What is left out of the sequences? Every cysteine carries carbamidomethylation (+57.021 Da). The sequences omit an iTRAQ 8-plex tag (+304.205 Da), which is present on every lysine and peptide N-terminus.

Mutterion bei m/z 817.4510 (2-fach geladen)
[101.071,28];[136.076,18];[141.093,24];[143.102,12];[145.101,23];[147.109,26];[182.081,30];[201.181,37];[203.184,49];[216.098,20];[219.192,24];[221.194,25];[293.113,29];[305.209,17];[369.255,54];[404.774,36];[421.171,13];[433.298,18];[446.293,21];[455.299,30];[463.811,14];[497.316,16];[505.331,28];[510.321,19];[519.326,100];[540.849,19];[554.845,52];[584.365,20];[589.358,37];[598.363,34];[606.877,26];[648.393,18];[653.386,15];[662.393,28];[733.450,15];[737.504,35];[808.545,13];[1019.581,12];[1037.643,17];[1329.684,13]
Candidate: KATQASQEY - near certain, 99%
Modifications: only the fixed ones
Monoisotopic mass: 1632.8933 Da
Precursor mass error: -3.6 ppm
Matched intensity: 47%
Observed mass: 1632.887 Da
Order not shown by the fragments: T3-Q4
Ions assigned:
ion	m/z
Q immonium	101.071
Y immonium	136.076
y1	182.081
int(SQ)	216.098
y2-18	293.113
cleaved tag	305.209
y3-18	421.171
b4-18^2	510.321
b4^2	519.326
b5^2	554.845
b6-18^2	589.358
b6^2	598.363
b7-18^2	653.386
b7^2	662.393
b1	737.504
b2	808.545
b4	1037.643

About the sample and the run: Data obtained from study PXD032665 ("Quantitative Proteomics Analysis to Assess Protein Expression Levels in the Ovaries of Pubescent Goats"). Biological source: Capra hircus. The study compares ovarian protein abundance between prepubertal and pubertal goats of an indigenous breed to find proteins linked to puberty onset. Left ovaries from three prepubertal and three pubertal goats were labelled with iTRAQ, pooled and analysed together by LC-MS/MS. Recorded for this sample: strain: Anhui white goat; material: ovary; itraq mix: prepubertal and pubertal ovaries. Protease: trypsin. The data come from Q Exactive HF.